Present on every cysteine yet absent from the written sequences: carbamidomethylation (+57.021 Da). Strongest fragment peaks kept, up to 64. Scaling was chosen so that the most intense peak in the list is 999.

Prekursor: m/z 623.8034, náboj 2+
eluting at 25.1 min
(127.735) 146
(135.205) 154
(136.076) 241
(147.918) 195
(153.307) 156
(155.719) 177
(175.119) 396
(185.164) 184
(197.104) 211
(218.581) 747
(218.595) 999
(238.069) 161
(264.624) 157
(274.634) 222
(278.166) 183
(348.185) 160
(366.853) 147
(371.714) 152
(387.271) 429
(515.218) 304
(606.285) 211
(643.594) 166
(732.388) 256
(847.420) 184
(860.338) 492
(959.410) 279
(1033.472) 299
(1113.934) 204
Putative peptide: GRADDTEDVIR - confident
Modifications: none | Chemical formula: C49H83N17O21 | Monoisotopic mass: 1245.5949 Da | Bond coverage: 6 of 10 | Precursor neutral mass: 1245.592 Da
Fragment annotation:
- 860.338: b8
- 387.271: y3
- 175.119: y1
- 515.218: b5
- 1033.472: y9
- 959.410: b9
- 732.388: y6
- 197.104: b2-NH3
- 847.420: y7

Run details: Proteins were proteolysed with trypsin. Acquisition details: instrument Q Exactive, fragmentation HCD.